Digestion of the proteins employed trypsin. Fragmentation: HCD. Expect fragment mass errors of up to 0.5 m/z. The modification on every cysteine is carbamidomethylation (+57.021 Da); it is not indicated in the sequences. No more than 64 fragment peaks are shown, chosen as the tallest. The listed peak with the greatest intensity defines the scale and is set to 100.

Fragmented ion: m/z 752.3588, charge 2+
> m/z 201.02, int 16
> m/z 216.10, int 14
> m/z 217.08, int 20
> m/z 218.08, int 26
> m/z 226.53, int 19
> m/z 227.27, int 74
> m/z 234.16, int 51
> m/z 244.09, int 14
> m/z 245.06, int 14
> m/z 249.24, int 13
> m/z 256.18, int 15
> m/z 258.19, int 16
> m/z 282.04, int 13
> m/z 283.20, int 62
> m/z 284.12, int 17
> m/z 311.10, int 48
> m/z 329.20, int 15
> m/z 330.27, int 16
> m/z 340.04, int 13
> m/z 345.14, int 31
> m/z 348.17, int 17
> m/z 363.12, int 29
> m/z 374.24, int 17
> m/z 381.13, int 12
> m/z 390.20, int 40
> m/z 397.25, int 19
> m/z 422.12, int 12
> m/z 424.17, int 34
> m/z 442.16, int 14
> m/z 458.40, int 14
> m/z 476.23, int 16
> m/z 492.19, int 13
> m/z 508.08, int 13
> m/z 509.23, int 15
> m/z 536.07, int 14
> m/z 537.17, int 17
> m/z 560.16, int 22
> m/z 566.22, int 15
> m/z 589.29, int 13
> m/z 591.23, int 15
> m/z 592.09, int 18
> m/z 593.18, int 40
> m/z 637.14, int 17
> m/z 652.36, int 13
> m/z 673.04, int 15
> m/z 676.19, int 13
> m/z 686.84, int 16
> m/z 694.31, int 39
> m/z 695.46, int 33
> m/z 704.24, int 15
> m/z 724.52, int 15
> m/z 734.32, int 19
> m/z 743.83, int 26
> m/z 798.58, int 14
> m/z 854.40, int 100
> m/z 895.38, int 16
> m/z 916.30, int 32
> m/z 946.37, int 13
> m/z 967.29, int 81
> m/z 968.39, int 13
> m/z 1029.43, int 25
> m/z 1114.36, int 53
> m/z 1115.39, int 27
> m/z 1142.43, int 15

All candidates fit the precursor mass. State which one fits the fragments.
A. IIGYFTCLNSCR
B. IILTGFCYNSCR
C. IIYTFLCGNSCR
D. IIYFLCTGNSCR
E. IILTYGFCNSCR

IIYFLCTGNSCR, listed as D. The b and y ions that match come to 6 for A, 6 for B, 8 for C, 11 for D and 6 for E.

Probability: 99%
Peak identities:
227.27 → b2
390.20 → b3
422.12 → y3
509.23 → a4
536.07 → y4
537.17 → b4
593.18 → y5
694.31 → y6
854.40 → y7
967.29 → y8
1114.36 → y9
1115.39 → y9 M+1